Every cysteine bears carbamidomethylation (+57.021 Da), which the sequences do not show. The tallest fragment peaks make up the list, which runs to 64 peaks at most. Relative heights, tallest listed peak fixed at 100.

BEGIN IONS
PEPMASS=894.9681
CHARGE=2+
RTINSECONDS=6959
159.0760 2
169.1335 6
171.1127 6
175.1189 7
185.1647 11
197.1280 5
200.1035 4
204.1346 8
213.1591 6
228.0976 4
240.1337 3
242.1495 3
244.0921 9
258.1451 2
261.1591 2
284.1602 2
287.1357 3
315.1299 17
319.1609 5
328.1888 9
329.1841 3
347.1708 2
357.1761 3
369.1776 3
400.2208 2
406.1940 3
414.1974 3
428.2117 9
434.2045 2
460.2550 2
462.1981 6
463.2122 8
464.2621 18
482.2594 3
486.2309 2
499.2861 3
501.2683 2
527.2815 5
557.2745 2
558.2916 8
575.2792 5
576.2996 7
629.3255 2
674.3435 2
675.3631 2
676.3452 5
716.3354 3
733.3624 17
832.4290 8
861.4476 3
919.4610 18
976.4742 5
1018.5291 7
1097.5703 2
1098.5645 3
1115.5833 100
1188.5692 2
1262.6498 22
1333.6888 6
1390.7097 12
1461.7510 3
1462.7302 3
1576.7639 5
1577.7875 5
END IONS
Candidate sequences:
* LVDAGAFPVSVGPDAFAR (high, 99%)
PTMs: none | Share of listed intensity explained: 73% | Bonds covered: 13 of 17 | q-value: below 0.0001 | Source protein: Extra-cytoplasmic solute receptor (Bug) (bug, Q1LEX3) | Position in protein: 291-308 | Taxon: Cupriavidus metallidurans | Stretches of unproven order: L1-V2, P13-D14, A15-A17
Marked peaks:
internal PV-CO 169.13
y1 175.12
a2 185.16
internal PV 197.13
internal AGA 200.10
b2 213.16
internal DAG 244.09
internal PVS 284.16
internal DAGA 315.13
b3 328.19
internal AGAF 347.17
internal VGPD 369.18
y4 464.26
a6 499.29
b6 527.28
y11(2+) 558.29
b7 674.34
y6 676.35
y7-NH3 716.34
y7 733.36
y8 832.43
y9 919.46
y10 1018.53
y11-H2O 1097.57
y11-NH3 1098.56
y11 1115.58
y12 1262.65
y13 1333.69
y14 1390.71
y15 1461.75
y16 1576.76

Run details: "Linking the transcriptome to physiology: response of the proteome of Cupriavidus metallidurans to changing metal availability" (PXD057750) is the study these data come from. The specimen is from Cupriavidus metallidurans CH34. Recorded for this sample: medium: Tris-buffered mineral salt medium with sodium gluconate. Peptides were generated by digestion with trypsin. Recorded with HCD fragmentation (instrument: Orbitrap Exploris 480).